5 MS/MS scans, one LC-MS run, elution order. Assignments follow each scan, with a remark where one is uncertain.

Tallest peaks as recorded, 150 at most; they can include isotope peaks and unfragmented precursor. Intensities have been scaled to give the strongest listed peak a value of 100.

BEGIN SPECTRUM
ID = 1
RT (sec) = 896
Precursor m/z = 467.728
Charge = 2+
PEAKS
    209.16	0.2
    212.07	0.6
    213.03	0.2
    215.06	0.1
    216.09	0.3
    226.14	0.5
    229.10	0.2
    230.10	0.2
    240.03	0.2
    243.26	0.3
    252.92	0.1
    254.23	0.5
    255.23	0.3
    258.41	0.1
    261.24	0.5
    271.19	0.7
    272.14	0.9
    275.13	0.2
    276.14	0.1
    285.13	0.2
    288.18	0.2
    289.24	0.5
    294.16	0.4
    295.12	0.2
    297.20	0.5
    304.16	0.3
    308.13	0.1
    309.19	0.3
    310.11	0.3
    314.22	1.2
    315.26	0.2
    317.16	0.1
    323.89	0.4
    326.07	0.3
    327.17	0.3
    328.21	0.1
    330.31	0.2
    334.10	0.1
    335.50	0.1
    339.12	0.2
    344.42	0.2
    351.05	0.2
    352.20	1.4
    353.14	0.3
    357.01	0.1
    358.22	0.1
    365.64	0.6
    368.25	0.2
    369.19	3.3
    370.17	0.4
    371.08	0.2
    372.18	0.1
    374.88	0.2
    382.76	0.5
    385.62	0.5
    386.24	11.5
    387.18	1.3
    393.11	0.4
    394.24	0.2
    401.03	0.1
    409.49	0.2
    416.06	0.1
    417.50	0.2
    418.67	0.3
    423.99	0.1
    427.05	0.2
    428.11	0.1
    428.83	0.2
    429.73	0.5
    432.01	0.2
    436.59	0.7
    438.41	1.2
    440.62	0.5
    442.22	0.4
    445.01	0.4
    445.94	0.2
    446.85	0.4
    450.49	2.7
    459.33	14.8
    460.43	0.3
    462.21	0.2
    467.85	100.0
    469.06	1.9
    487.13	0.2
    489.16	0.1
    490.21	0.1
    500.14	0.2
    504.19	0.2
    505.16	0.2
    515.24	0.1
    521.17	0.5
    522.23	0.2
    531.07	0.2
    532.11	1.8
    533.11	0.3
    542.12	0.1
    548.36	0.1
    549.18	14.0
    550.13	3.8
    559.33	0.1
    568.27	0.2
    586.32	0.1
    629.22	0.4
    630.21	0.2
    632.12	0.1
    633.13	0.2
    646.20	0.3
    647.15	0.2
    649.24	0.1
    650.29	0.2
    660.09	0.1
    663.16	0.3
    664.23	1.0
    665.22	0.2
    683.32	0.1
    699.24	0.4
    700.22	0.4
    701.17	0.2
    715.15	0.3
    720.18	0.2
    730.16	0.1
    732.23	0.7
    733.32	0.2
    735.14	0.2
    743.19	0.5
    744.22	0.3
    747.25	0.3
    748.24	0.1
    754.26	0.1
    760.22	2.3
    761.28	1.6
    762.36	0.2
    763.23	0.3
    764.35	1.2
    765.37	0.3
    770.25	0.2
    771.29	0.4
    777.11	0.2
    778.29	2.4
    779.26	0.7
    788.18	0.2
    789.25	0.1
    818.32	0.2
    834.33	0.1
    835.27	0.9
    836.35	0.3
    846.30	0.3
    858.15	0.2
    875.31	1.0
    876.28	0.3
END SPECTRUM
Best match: RNDYPNR (high)
Modified residues: none
Explained intensity: 19%
Measured neutral mass: 933.441 Da
Annotated peaks: 289.24 y2, 549.18 y4, 664.23 y5, 778.29 y6, 760.22 b6, 272.14 y2-NH3, 629.22 b5-NH3, 743.19 b6-NH3, 386.24 y3 or b3, 550.13 y4 isotope, 665.22 y5 isotope, 744.22 b6-NH3 isotope, 779.26 y6 isotope

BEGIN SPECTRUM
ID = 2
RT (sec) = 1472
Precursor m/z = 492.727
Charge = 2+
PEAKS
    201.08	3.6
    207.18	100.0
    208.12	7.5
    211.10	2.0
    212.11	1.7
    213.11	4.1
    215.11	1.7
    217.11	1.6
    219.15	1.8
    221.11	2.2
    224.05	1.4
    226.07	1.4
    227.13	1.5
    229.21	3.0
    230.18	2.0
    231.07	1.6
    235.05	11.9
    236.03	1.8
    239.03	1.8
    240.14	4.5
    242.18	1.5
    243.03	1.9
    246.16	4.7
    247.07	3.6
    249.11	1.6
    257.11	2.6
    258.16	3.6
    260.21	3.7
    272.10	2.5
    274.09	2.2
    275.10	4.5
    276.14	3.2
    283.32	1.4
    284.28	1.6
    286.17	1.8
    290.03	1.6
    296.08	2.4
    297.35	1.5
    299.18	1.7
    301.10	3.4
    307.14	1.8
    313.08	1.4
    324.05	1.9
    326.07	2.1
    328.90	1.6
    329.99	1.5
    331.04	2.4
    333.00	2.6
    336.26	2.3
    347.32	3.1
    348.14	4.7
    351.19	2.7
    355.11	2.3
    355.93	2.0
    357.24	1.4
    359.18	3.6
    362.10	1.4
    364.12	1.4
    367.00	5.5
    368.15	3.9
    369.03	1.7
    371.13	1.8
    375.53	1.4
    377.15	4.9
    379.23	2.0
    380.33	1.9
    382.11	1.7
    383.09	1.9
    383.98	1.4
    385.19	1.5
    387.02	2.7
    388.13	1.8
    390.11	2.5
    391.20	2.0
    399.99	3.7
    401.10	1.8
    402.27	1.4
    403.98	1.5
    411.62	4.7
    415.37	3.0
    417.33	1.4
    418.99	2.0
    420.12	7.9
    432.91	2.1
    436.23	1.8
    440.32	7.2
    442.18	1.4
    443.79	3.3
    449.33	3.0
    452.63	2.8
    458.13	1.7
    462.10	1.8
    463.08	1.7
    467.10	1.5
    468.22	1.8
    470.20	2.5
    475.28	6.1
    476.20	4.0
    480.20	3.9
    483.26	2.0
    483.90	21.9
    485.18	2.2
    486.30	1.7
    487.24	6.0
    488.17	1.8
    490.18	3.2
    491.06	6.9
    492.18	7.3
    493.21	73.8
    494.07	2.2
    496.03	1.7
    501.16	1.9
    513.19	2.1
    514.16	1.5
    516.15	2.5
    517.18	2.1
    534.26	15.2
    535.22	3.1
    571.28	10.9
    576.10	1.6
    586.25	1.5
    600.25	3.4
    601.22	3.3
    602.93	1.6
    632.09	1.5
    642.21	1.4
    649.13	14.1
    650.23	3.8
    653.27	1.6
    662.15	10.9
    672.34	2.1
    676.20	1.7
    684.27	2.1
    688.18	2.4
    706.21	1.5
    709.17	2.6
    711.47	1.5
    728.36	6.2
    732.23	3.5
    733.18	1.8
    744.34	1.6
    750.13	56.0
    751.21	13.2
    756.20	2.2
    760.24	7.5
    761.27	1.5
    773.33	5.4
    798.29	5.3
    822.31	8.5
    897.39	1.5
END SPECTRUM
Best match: SFTDNC[Carbamidomethyl]LK (high)
Modified residues: carbamidomethylation on C6
Explained intensity: 36%
Measured neutral mass: 983.439 Da
Annotated peaks: 260.21 y2, 420.12 y3, 534.26 y4, 649.13 y5, 750.13 y6, 235.05 b2, 732.23 y6-H2O, 207.18 a2, 483.90 p-H2O++, 535.22 y4 isotope, 650.23 y5 isotope, 733.18 y6-H2O isotope, 751.21 y6 isotope

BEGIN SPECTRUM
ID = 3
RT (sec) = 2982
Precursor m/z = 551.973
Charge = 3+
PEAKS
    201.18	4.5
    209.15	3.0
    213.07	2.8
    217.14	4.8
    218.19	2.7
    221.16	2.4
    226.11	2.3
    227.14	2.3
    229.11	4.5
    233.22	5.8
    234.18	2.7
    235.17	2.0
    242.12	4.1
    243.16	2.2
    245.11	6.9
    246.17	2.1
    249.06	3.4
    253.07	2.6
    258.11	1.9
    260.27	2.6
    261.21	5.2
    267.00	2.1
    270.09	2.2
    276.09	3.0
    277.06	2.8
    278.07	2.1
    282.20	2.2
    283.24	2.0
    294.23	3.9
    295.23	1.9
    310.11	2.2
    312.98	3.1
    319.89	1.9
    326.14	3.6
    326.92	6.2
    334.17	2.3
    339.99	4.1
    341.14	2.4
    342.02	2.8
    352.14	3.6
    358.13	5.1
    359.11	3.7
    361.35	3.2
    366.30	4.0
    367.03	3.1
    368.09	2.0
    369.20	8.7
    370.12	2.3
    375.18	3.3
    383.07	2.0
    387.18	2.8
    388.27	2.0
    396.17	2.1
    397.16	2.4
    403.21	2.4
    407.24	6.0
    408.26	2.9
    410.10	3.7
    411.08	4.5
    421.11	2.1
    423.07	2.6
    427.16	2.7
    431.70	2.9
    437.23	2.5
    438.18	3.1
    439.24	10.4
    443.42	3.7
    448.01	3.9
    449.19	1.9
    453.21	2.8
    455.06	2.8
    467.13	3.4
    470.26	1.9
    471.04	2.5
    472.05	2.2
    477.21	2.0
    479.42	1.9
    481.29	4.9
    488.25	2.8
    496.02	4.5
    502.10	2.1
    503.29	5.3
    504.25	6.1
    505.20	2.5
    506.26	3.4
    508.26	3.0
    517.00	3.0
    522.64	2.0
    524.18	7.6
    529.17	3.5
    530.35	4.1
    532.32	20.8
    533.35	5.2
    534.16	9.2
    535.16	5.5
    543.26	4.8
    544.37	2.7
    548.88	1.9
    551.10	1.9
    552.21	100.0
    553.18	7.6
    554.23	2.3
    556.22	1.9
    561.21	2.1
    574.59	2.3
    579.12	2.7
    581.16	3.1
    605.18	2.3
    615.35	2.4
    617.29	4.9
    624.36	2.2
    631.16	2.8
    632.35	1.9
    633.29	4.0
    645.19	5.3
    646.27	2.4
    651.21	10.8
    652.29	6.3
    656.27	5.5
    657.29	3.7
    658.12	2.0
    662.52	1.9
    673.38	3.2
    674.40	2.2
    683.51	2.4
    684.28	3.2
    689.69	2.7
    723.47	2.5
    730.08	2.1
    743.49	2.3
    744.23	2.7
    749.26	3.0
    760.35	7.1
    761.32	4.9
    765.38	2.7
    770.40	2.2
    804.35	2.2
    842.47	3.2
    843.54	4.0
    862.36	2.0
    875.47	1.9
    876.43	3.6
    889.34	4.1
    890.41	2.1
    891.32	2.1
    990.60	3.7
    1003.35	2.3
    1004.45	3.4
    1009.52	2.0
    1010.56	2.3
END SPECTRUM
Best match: RIVYIDENPFLFK (high)
Modified residues: none
Explained intensity: 13%
Measured neutral mass: 1652.897 Da
Annotated peaks: 407.24 y3, 554.23 y4, 651.21 y5, 765.38 y6, 1009.52 y8, 270.09 b2, 369.20 b3, 532.32 b4, 760.35 b6, 889.34 b7, 624.36 b10++, 242.12 a2, 370.12 b3 isotope, 533.35 b4 isotope, 890.41 b7 isotope

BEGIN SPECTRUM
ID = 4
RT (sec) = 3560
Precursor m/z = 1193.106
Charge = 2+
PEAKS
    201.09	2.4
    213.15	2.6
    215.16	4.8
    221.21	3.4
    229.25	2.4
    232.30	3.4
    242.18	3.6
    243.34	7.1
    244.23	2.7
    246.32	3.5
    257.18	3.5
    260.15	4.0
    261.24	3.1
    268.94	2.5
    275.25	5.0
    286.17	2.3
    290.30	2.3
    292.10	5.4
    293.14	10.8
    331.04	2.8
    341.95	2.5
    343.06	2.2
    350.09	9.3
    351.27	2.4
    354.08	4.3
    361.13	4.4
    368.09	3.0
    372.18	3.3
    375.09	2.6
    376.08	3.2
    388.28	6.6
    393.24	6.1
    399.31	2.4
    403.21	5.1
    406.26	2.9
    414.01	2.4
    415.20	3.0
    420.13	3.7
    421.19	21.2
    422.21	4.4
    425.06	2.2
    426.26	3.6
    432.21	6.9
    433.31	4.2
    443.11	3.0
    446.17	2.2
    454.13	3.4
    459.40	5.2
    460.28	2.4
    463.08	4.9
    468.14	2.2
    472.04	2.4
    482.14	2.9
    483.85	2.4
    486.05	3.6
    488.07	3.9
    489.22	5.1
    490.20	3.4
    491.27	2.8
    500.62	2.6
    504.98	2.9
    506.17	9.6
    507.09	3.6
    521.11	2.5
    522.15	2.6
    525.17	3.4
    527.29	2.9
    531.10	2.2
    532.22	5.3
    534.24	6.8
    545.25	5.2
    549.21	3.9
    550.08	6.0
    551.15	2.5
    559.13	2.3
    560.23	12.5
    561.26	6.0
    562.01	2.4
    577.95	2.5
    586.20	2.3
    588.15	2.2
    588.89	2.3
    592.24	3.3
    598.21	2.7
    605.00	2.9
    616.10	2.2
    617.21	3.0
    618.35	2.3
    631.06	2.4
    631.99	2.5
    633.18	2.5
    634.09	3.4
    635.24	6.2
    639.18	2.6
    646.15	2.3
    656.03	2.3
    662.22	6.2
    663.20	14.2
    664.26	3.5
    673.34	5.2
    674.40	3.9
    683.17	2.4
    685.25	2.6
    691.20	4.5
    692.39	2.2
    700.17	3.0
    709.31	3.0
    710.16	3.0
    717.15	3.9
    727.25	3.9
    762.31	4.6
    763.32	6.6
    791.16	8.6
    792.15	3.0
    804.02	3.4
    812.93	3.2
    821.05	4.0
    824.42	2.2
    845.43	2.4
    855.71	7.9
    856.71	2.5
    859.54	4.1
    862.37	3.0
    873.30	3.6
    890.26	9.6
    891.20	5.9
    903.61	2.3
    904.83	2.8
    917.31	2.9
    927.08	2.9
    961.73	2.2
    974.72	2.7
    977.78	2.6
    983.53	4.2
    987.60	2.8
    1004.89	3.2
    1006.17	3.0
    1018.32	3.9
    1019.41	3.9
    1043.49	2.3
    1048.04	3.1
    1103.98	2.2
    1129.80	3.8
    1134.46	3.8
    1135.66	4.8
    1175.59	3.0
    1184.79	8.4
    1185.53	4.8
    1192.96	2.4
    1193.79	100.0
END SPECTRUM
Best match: unassigned
Measured neutral mass: 2384.197 Da

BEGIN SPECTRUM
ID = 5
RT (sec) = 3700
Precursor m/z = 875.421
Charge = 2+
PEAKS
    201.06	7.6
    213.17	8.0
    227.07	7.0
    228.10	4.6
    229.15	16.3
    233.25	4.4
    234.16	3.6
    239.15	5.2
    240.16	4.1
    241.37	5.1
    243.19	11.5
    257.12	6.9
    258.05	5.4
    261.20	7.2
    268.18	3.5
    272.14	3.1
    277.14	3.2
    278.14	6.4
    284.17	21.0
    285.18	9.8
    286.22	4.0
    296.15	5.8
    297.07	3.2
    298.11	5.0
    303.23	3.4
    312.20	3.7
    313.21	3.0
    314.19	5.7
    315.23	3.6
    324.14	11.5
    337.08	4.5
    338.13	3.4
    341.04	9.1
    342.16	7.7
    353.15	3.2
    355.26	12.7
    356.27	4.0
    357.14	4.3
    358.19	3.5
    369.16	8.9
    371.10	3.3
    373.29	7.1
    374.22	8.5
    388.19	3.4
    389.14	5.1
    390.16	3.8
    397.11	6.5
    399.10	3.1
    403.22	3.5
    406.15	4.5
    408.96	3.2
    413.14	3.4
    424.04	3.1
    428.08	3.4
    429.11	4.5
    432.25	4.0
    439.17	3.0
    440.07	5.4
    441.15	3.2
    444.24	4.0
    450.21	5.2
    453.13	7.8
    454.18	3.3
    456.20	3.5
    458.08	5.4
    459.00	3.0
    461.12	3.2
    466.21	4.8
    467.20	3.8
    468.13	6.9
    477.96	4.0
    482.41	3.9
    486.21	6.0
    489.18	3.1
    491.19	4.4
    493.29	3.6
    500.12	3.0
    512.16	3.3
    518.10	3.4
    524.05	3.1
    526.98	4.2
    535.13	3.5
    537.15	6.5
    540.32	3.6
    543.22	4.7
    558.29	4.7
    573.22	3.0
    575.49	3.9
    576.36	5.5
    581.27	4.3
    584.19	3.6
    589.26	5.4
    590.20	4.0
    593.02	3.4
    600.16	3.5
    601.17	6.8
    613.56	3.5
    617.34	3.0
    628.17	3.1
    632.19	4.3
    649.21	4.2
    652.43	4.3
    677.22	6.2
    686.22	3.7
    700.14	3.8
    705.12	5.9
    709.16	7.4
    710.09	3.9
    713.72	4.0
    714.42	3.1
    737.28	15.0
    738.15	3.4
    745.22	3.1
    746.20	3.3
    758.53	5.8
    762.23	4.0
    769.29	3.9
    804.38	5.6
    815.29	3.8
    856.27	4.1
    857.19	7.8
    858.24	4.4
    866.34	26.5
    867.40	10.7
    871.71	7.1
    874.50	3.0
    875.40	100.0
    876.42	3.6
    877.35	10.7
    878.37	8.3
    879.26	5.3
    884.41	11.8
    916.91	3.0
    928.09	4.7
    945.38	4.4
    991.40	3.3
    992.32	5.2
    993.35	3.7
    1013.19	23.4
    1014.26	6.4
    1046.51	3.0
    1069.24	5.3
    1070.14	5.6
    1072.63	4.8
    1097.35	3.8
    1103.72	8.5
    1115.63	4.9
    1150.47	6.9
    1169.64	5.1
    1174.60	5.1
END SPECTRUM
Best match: [Gln->pyro-Glu]-QVLEFHFPSFEQMK (high)
Modified residues: cyclisation to pyroglutamate on the N-terminus
Explained intensity: 10%
Measured neutral mass: 1748.827 Da
Annotated peaks: 278.14 y2, 406.15 y3, 535.13 y4, 769.29 y6, 1150.47 y9, 324.14 b3, 453.13 b4, 600.16 b5, 737.28 b6, 884.41 b7, 389.14 y3-NH3, 296.15 a3, 738.15 b6 isotope

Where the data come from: The sample was sourced from Bacillus subtilis subsp. subtilis NCIB 3610 = ATCC 6051 = DSM 10. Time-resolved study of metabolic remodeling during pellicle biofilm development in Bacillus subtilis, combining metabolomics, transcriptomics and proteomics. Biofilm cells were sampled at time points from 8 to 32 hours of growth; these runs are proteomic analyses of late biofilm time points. The sample: strain: NCIB 3610; material: pellicle biofilm cells; time: 28 h. Peptides were produced with trypsin as the protease. Fragmentation method: HCD. Fragment tolerance: 0.5 m/z.